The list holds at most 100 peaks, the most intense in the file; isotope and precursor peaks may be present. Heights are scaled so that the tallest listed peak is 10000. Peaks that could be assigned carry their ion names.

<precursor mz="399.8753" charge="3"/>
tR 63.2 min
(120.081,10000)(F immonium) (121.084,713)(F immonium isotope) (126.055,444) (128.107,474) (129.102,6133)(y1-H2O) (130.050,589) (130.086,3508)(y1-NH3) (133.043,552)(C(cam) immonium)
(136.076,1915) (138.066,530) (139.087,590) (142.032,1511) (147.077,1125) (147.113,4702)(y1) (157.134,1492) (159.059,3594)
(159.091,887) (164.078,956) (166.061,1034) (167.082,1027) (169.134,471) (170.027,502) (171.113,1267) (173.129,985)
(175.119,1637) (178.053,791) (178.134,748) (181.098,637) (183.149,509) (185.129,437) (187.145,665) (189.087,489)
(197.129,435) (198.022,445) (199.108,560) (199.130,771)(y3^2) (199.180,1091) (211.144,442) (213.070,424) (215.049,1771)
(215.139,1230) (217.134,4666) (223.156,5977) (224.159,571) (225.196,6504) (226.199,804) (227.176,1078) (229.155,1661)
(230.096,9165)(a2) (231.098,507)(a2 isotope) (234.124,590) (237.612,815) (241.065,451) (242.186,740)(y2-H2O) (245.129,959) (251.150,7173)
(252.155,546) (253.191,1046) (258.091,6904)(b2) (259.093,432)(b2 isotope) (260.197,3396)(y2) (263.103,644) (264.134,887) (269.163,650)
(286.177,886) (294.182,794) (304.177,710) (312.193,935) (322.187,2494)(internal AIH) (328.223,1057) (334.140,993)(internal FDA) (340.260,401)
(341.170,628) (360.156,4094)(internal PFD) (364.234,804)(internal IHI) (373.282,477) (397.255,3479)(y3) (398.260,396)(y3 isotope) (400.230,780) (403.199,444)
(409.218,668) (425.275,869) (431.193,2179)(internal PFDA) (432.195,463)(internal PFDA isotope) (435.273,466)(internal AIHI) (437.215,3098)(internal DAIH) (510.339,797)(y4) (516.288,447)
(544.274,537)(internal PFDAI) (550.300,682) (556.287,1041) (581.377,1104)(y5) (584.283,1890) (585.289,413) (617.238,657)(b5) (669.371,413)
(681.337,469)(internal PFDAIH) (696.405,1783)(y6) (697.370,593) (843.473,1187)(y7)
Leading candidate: [Delta:H(2)C(2)]-AC[Carbamidomethyl]PFDAIHIK (prob. 85%)
Monoisotopic mass: 1196.6012 Da; Mass error: +2.4 ppm; Matched intensity: 47%; Protein's organism: Treponema denticola; Order taken from the database: A1-C2

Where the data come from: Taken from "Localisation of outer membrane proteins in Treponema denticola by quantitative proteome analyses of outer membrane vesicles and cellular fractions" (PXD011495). Organism: Treponema denticola ATCC 35405. Experimental condition: strain: ATCC 35405. Protein cleavage by trypsin. Instrument: Q Exactive (fragmentation by HCD).